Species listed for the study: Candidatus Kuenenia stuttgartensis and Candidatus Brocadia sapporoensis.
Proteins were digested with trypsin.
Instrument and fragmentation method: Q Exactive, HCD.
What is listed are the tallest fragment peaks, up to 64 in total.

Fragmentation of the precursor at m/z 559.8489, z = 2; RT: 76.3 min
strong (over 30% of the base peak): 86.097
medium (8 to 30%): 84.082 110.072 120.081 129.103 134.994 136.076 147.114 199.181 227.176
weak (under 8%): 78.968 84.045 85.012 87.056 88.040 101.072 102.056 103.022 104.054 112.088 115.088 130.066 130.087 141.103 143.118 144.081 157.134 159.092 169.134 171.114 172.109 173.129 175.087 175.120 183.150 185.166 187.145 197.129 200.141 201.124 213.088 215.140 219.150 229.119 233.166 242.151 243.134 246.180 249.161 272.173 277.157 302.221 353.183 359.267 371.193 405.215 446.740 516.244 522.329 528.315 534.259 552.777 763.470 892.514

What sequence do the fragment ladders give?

The precursor at m/z 559.8489, charge 2+, has a neutral mass of 1117.683 Da.

Take water plus a proton (19.018) as the start and read the y series from the C-terminus:
y1 147.114: +128.096 = K
y2 246.180: +99.066 = V
y3 359.267: +113.087 = L/I
y4 522.329: +163.062 = Y
y6 763.470: +241.141 = maybe L/I + Q; order not shown
y7 892.514: +129.044 = E
From the final y ion to the full peptide (MH+): 226.18 = a gap consistent with L/I + L/I

What the steps support is <gap 226.18>E<gap 241.141>YLVK; they leave the rest open. L stands for leucine or isoleucine, which have the same mass.

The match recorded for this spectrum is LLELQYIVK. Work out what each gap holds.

226.18 = LL (calculated 226.168)
241.141 = LQ (calculated 241.143)
Its calculated mass is 1117.675 Da, and the precursor gives 1117.683.

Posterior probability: 99%
Fragment ions: 147.114 is y1 | 246.180 is y2 | 359.267 is y3 | 522.329 is y4 | 763.470 is y6 | 892.514 is y7 | 227.176 is b2 | 129.103 is y1-H2O | 130.087 is y1-NH3 | 199.181 is a2 | 215.140 is int(LE-CO) | 242.151 is int(LQ) | 243.134 is int(LE) | 249.161 is int(YI-CO) | 277.157 is int(YI) | 353.183 is int(ELQ-H2O) | 371.193 is int(ELQ) | 405.215 is int(LQY) | 534.259 is int(ELQY) | 84.045 is imm(E-H2O) | 84.082 is imm(K-NH3) | 86.097 is imm(L/I) | 101.072 is imm(Q) | 102.056 is imm(E) | 136.076 is imm(Y)